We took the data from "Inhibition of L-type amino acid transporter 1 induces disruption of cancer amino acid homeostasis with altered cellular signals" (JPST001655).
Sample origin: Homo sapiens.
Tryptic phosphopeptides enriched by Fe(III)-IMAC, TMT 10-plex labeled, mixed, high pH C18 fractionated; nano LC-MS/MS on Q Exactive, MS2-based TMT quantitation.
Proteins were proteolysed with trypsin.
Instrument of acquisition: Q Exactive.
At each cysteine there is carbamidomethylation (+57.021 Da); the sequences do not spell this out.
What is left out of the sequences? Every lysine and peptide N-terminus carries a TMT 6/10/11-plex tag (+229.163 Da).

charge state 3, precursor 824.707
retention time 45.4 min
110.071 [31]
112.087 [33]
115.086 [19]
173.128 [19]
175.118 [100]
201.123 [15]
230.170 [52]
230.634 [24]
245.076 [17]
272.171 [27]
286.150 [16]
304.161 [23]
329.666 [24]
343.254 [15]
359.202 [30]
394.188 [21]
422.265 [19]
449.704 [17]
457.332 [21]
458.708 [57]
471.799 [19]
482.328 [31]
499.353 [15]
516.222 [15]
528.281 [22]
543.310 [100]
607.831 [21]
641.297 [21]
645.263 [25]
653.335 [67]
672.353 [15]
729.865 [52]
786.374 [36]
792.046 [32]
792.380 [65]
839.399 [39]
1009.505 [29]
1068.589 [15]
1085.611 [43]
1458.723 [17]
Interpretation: LRPSTSVDEEDEES[Phospho]ERER [99%]
PTMs: phosphorylation on S14
Molecular formula: C93[13C]4H160N28[15N]O44P
Explained intensity: 66%
Cleavages seen: 9 of 17
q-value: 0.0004
Protein match: Histone-lysine N-methyltransferase SETD1B (SETD1B, Q9UPS6)
Precursor neutral mass: 2471.099 Da
Residues the ladder does not order: P3-D8, E12-E15
Identified fragments:
112.087	immonium R-17
175.118	y1
230.170	intact tag
230.634	y3(2+)
245.076	DE internal
286.150	y2-18
304.161	y2
329.666	y5-98(2+)
343.254	b1
394.188	y6-98(2+)
458.708	y7-98(2+)
482.328	b2-17
499.353	b2
516.222	y8-98(2+)
543.310	b8(2+)
607.831	b9(2+)
645.263	y10-98(2+)
672.353	b10(2+)
729.865	b11(2+)
792.046	prec-98(3+)
792.380	prec-98(3+)+i
1068.589	b8-17
1085.611	b8
1458.723	b11